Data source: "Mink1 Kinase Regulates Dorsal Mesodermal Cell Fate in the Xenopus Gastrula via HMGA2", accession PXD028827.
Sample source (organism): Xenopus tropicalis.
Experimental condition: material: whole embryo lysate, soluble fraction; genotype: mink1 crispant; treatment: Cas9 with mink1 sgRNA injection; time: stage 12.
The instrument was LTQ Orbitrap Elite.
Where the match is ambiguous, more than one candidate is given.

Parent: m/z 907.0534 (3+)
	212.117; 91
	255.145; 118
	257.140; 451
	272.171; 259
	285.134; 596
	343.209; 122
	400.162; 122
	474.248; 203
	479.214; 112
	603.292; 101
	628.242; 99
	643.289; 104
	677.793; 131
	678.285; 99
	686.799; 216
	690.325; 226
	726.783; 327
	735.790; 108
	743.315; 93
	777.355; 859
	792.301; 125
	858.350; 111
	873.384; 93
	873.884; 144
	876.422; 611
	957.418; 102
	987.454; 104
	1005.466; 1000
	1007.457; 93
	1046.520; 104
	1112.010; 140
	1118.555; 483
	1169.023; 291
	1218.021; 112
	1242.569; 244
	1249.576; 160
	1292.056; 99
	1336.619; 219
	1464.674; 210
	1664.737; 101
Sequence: HFDSTGRSS[+79.9663]AEGASMIEVSSEMAPR
Conf.: very low
Next best: HFDS[+79.9663]TGRSSAEGASMIEVSSEMAPR - very low; HFDSTGRS[+79.9663]SAEGASMIEVSSEMAPR - very low; HFDST[+79.9663]GRSSAEGASMIEVSSEMAPR - very low
Same sequence; the site is what is uncertain.
Observed mass: 2718.138 Da
What each peak is (first sequence): 255.145 [y2-NH3] | 257.140 [a2] | 272.171 [y2] | 285.134 [b2] | 343.209 [y3] | 400.162 [b3] | 474.248 [y4] | 479.214 [b9-H3PO4 2+] | 603.292 [y5] | 628.242 [b11 2+] | 643.289 [b13-H3PO4 2+] | 686.799 [b14-H3PO4 2+] | 690.325 [y6] | 726.783 [b14-H2O 2+] | 735.790 [b14 2+] | 777.355 [y7] | 792.301 [b15-H2O 2+] | 873.384 [b17-H3PO4 2+] | 873.884 [b17-H3PO4 2+ M+1] | 876.422 [y8] | 957.418 [b9-H3PO4] | 987.454 [y9-H2O] | 1005.466 [y9] | 1118.555 [y10] | 1169.023 [y23-H3PO4 2+] | 1218.021 [y23 2+] | 1242.569 [y24-H3PO4 2+] | 1249.576 [y11] | 1336.619 [y12] | 1464.674 [y14]